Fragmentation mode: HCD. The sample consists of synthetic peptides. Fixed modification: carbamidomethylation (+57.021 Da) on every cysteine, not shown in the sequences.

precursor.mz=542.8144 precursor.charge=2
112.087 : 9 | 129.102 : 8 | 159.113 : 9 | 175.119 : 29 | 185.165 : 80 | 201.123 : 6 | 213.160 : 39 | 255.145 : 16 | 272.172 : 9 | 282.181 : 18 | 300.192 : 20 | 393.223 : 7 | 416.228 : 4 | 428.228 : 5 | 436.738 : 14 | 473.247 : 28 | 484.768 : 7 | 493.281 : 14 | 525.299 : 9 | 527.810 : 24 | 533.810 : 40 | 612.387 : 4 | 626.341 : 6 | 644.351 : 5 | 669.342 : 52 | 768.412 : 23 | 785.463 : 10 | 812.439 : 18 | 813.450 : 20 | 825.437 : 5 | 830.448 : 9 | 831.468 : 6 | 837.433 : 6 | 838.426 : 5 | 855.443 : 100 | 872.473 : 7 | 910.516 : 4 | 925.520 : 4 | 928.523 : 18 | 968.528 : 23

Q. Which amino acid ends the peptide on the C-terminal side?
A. Arginine, i.e. R.

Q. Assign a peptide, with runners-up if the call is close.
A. VLSVGRGGSPR
Probability correct: 99%

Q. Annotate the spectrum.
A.
m/z 112.087: immonium R-NH3
m/z 175.119: y1
m/z 185.165: a2
m/z 201.123: internal LS
m/z 213.160: b2
m/z 255.145: y2-NH3
m/z 272.172: y2
m/z 282.181: b3-H2O
m/z 300.192: b3
m/z 393.223: y8++
m/z 416.228: y4
m/z 428.228: y9-NH3++
m/z 436.738: y9++
m/z 473.247: y5
m/z 484.768: y10-NH3++
m/z 493.281: y10++
m/z 533.810: precursor-H2O++
m/z 612.387: b6
m/z 669.342: y7-NH3
m/z 768.412: y8-NH3
m/z 785.463: a9
m/z 813.450: b9
m/z 855.443: y9-NH3
m/z 872.473: y9
m/z 910.516: b10
m/z 968.528: y10-NH3

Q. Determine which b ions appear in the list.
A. b2, b3, b6, b9 and b10.

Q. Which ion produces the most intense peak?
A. m/z 855.443 is labelled y9-NH3, which refers to the last 9 residues (SVGRGGSPR), charge 1+ after loss of ammonia.